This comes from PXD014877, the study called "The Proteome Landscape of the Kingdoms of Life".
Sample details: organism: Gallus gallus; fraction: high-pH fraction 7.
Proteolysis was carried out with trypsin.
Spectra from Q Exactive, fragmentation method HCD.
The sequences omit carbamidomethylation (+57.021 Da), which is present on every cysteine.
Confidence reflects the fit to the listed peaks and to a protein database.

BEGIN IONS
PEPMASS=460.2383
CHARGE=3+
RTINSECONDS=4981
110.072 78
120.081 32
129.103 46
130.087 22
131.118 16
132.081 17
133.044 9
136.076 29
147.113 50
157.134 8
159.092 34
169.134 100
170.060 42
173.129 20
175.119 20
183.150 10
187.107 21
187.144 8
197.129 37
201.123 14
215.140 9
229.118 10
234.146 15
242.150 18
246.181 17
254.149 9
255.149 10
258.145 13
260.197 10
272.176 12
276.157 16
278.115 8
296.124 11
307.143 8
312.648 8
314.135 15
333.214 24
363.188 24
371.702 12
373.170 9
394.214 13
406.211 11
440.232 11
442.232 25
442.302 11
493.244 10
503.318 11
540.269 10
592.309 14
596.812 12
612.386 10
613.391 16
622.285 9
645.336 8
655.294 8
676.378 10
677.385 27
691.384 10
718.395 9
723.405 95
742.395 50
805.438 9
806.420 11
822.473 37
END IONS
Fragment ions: immonium H = 110.07, y1-H2O+ = 129.10, y1-NH3+ = 130.09, immonium C(cam) = 133.04, y1+ = 147.11, immonium W = 159.09, a2+ = 272.18, y7-NH3++ = 363.19, y7++ = 371.70, y8++ = 440.23, y10++ = 540.27, y11++ = 596.81, y6+ = 645.34, y7+ = 742.40
Top hit: WLAEHPACLGPK, probability 99%
Molecular formula: C63H95N17O16S
Theoretical neutral mass: 1377.6863 Da
Matched intensity: 29%
Bond coverage: 6 of 11
Protein match: Mannose-6-phosphate isomerase (MPI, A0A1D5Q008)
Species: Gallus gallus